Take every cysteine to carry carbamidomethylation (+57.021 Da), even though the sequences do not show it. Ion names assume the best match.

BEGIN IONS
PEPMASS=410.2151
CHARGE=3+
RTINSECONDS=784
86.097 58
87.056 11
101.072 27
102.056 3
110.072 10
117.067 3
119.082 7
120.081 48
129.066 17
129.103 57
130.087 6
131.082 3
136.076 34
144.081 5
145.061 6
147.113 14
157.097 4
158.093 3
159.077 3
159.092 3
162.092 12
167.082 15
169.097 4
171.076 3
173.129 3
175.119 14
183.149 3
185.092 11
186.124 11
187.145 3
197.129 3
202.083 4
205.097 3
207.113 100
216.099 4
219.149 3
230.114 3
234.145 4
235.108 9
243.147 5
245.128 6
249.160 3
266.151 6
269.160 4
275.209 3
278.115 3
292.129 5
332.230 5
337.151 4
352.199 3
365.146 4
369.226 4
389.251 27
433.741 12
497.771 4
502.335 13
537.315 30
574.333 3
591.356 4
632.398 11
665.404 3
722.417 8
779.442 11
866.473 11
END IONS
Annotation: 147.113 [y1 +K], 275.209 [y2 +K], 332.230 [y3 +G], 389.251 [y4 +G], 502.335 [y5 +I], 665.404 [y6 +Y], 722.417 [y7 +G], 779.442 [y8 +G], 866.473 [y9 +S], 433.741 [y9^2], 497.771 [y11^2 +GA], 235.108 [b2 +SF], 292.129 [b3 +G], 129.103 [y1-H2O], 130.087 [y1-NH3], 207.113 [a2], 101.072 [int GA-CO], 117.067 [int SG-CO], 129.066 [int GA], 131.082 [int AS-CO], 145.061 [int SG], 159.077 [int AS], 186.124 [int GK], 202.083 [int SGG], 205.097 [int FG], 216.099 [int GAS], 243.147 [int GGK], 278.115 [int GGY], 365.146 [int SGGY], 86.097 [imm. L/I], 120.081 [imm. F], 136.076 [imm. Y]
Plausible peptides:
1. SFGASGGYIGGKK (firm, 99%)
Intensity explained: 72%; Backbone bonds with an ion: 11 of 12

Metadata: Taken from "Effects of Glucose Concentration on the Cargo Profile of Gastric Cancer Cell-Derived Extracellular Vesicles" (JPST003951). The sample originates from Mus musculus. Cleaved with trypsin. MS used: Q Exactive.